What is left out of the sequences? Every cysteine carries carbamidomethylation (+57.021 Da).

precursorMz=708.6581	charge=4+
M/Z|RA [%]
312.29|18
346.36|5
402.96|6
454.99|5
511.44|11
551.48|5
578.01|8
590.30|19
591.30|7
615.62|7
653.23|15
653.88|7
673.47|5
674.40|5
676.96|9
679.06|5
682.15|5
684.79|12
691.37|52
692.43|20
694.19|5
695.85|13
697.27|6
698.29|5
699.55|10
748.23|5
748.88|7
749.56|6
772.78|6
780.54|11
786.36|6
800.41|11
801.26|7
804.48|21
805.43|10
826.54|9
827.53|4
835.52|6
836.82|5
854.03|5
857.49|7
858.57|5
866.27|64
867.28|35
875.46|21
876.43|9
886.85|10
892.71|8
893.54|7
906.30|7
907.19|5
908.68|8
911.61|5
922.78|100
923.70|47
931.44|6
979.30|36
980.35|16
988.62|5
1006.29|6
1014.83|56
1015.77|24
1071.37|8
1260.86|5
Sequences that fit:
- RPVVVNDQIVIRPIMILALTYDHR (0.99)
Precursor mass error: +1.0 ppm
Measured neutral mass: 2830.603 Da
Residues whose order the peaks leave open: R1-D7, V10-R12, P13-M15, Y21-D22, H23-R24
Fragment assignments: {"b16²⁺": 922.78, "b15²⁺": 866.27, "b18²⁺": 1014.83, "y5": 691.37, "b17²⁺": 979.30, "y7": 875.46, "y6": 804.48, "y5+i": 692.43, "y4": 590.30, "y2": 312.29, "b17³⁺": 653.23, "b12²⁺": 695.85, "y17³⁺": 684.79, "b7": 780.54, "b14²⁺ or y13²⁺": 800.41, "b9²⁺": 511.44, "b23³⁺ or y23-H2O³⁺": 886.85, "y6+i": 805.43, "b18³⁺": 676.96, "y7+i": 876.43, "b8": 908.68, "b19²⁺": 1071.37, "y15²⁺": 906.30, "y4+i": 591.30, "y6-H2O": 786.36, "b22²⁺": 1260.86, "y8": 988.62, "b8²⁺": 454.99, "y5²⁺": 346.36}

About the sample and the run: The sample originates from Magallana gigas. Sample details: material: gill mitochondria; extract: phosphoprotein-enriched mitochondrial proteins. Proteins were cut into peptides with trypsin. Fragment m/z values are accurate only to about 0.5.